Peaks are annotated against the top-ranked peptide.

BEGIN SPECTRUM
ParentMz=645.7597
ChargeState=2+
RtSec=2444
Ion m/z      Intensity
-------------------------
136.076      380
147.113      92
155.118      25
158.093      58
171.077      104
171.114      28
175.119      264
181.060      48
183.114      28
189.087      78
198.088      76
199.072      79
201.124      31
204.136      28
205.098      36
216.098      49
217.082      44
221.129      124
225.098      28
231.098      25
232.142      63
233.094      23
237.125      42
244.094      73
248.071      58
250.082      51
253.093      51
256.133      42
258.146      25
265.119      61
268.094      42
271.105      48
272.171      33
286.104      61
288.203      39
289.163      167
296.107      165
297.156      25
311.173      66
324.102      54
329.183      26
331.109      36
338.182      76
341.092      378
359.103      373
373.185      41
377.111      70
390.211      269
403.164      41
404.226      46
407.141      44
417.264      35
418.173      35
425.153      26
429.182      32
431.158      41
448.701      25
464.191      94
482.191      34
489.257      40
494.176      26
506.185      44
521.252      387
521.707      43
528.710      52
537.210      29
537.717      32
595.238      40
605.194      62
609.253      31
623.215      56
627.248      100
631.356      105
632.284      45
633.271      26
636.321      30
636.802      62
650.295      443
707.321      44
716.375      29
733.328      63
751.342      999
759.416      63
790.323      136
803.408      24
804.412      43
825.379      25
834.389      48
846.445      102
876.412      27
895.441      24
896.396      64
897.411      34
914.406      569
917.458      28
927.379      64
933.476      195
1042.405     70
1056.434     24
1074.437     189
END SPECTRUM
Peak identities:
| m/z | ion |
|---|---|
| 175.119 | y1 |
| 232.142 | y2 |
| 289.163 | y3 |
| 390.211 | y4 |
| 521.252 | y5 |
| 650.295 | y6 |
| 751.342 | y7 |
| 914.406 | y8 |
| 1074.437 | y9 |
| 537.717 | y9²⁺ |
| 217.082 | b2 |
| 377.111 | b3 |
| 158.093 | y1-NH3 |
| 373.185 | y4-NH3 |
| 632.284 | y6-H2O |
| 633.271 | y6-NH3 |
| 733.328 | y7-H2O |
| 896.396 | y8-H2O |
| 448.701 | y8-H2O²⁺ |
| 1056.434 | y9-H2O |
| 199.072 | b2-H2O |
| 359.103 | b3-H2O |
| 623.215 | b5-H2O |
| 189.087 | a2 |
| 198.088 | TGG-H2O internal |
| 216.098 | TGG internal |
| 231.098 | TE internal |
| 233.094 | MT internal |
| 237.125 | YT-CO internal |
| 248.071 | SC[+57.0215] internal |
| 265.119 | YT internal |
| 296.107 | C[+57.0215]Y-CO internal |
| 324.102 | C[+57.0215]Y internal |
| 407.141 | C[+57.0215]YT-H2O internal |
| 425.153 | C[+57.0215]YT internal |
| 136.076 | Y immonium |
Possible identities:
* ESC[+57.0215]YTEMTGGR 99%
PTMs: carbamidomethylation on C3; Chemical formula: C50H79N15O21S2; Precursor error: +2.5 ppm; Explained intensity: 60%; Backbone bonds with an ion: 9 of 10; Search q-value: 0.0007; Precursor neutral mass: 1289.505 Da

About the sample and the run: The sample was sourced from Bombyx mori. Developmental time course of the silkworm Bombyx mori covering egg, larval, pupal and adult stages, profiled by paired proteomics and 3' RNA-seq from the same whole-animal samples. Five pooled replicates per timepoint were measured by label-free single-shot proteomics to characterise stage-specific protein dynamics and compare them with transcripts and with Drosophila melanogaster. Recorded for this sample: material: whole animal; time: pupa, day 3 post-pupation; stage: pupa. enzyme=trypsin. Spectra were recorded on Orbitrap Exploris 480 using HCD fragmentation.